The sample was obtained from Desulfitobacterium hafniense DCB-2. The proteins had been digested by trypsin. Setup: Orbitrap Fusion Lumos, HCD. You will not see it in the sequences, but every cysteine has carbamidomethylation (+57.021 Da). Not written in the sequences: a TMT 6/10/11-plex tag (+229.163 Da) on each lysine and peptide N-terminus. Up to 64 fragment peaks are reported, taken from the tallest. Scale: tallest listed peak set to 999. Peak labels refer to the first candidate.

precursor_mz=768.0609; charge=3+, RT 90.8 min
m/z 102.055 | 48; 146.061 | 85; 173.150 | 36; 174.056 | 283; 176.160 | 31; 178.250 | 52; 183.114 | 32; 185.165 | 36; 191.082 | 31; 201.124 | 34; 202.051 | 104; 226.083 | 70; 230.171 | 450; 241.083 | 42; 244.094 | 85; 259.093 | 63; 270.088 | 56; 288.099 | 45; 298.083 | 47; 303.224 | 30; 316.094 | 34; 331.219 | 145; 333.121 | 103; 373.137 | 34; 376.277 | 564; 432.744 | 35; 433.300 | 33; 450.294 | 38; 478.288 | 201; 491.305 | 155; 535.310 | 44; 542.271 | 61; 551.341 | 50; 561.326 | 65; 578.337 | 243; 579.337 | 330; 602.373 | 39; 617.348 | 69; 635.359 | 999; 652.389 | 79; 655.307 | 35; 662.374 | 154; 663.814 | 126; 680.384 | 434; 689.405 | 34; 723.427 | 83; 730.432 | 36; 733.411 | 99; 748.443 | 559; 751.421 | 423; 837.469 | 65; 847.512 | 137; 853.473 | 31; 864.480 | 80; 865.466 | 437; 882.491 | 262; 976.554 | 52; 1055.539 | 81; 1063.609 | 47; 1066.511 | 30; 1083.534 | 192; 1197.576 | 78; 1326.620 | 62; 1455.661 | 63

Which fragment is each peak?
376.28 [y1]; 491.31 [y2]; 578.34 [y3]; 635.36 [y4]; 748.44 [y5]; 847.51 [y6]; 976.55 [y7]; 331.22 [b1]; 478.29 [b2]; 579.34 [b3]; 680.38 [b4]; 751.42 [b5]; 865.47 [b6]; 1083.53 [b7]; 1197.58 [b8]; 1326.62 [b9]; 1455.66 [b10]; 617.35 [y4-H2O]; 730.43 [y5-H2O]; 561.33 [b3-H2O]; 662.37 [b4-H2O]; 733.41 [b5-H2O]; 1066.51 [b7-NH3]; 303.22 [a1]; 450.29 [a2]; 551.34 [a3]; 652.39 [a4]; 723.43 [a5]; 837.47 [a6]; 1055.54 [a7]; 226.08 [int NE-H2O]; 241.08 [int EE-H2O]; 244.09 [int NE]; 259.09 [int EE]; 333.12 [int NW[Dioxidation]]; 373.14 [int NEE]; 102.06 [E immonium]; 230.17 [whole tag]

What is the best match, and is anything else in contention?
TFTTANW[Dioxidation]NEEVLGSDK
Probability: 90%

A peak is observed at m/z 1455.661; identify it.
Peak at m/z 1455.661, assigned b10: the first 10 residues (TFTTANWNEE), charge 1+.

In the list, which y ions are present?
y1, y2, y3, y4, y5, y6 and y7.

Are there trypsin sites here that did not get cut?
None were missed.

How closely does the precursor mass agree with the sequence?
That is an error of +3.4 ppm, since the calculated m/z is 768.0583.